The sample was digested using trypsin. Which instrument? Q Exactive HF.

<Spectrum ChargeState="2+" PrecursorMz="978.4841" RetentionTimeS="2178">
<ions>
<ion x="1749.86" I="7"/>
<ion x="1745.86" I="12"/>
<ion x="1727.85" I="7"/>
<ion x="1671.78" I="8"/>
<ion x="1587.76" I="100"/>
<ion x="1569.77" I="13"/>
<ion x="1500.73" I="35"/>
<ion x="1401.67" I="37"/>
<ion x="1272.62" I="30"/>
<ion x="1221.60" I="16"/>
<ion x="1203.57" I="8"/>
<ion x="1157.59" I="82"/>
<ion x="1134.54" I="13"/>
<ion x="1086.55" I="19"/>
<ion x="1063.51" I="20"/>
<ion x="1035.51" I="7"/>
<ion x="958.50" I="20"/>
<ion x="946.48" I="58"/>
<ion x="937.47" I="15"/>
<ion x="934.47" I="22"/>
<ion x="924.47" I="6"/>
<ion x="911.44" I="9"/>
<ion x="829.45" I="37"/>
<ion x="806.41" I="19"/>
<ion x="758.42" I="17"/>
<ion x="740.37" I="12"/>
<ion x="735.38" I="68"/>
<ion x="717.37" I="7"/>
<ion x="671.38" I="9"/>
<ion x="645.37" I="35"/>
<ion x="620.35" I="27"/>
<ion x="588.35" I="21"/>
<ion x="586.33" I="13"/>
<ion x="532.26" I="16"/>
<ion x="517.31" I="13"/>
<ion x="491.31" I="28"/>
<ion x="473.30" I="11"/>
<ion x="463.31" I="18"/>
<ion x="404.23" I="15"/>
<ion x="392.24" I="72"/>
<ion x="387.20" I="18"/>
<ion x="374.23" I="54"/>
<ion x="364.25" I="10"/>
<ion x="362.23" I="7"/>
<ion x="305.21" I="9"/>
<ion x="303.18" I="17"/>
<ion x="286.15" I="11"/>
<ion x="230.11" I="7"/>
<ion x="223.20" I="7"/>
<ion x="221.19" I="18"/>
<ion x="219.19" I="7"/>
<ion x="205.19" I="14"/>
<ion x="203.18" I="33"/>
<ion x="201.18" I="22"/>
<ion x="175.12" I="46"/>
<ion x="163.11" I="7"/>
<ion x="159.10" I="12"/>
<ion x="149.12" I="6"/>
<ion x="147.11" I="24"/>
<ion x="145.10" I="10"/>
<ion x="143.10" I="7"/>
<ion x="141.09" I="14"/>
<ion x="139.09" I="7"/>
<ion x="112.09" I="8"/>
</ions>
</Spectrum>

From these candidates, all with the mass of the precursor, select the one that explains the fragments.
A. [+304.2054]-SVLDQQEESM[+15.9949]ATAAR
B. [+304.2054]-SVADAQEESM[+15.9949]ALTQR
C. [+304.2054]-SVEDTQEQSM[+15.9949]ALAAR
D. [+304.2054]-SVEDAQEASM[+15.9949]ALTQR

D fits best.

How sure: 0.99
Identified fragments: 112.09 -> Imm-R-NH3; 175.12 -> y1; 286.15 -> y2-NH3; 303.18 -> y2; 305.21 -> intact tag; 364.25 -> a1; 387.20 -> y3-NH3; 392.24 -> b1; 404.23 -> y3; 463.31 -> a2; 473.30 -> b2-H2O; 491.31 -> b2; 517.31 -> y4; 588.35 -> y5; 620.35 -> b3; 671.38 -> y6-CH4SO; 717.37 -> b4-H2O; 735.38 -> b4; 806.41 -> b5; 934.47 -> b6; 946.48 -> prec-CH4SO++; 1035.51 -> a7; 1063.51 -> b7; 1086.55 -> y10-CH4SO; 1134.54 -> b8; 1157.59 -> y11-CH4SO; 1203.57 -> b9-H2O; 1221.60 -> b9; 1272.62 -> y12-CH4SO